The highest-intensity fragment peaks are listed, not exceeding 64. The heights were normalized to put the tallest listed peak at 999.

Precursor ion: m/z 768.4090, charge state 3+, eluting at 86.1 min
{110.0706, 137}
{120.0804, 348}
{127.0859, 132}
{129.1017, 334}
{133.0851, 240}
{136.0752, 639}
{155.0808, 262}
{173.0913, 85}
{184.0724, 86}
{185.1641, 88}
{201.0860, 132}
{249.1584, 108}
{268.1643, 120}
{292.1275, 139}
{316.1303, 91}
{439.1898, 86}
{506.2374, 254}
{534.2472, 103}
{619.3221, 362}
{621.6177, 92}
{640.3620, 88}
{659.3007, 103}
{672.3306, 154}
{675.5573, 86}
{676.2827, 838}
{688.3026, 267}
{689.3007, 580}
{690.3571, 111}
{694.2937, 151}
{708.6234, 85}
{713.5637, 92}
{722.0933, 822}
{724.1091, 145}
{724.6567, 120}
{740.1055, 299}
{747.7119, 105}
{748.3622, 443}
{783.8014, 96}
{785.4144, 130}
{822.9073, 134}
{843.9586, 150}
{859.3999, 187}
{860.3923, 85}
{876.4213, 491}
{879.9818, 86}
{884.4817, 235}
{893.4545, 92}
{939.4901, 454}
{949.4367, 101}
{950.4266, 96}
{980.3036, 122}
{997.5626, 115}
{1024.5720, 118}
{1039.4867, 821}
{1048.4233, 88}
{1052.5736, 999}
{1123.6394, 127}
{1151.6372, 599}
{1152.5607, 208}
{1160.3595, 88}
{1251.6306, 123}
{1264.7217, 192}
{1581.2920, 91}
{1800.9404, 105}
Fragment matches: a2 = 127.0859 | Imm-Y = 136.0752 | b2 = 155.0808 | y2-H2O = 201.0860 | b3 = 268.1643 | int YQ = 292.1275 | y4 = 506.2374 | y5 = 619.3221 | y6 = 748.3622 | y7-NH3 = 859.3999 | y7 = 876.4213 | b10 = 939.4901 | a11 = 1024.5720 | y8 = 1039.4867 | b11 = 1052.5736 | a12 = 1123.6394 | b12 = 1151.6372 | y9 = 1152.5607 | y10 = 1251.6306 | b13 = 1264.7217
Best match: GPLPPGPPPEIVIYQELRMEA
Est. probability: 99%
PTMs: none
Error: +0.9 ppm
Matched intensity: 47%
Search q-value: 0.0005
Organism: Homo sapiens

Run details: Species sampled: Homo sapiens. Experimental condition: material: tumor tissue; clinical group: clear cell renal cell carcinoma; extract: HLA class II peptides (Tü39 and L243 immunoprecipitation). Protease treatment was omitted before the peptides were measured. Instrument: LTQ Orbitrap; fragmentation: HCD.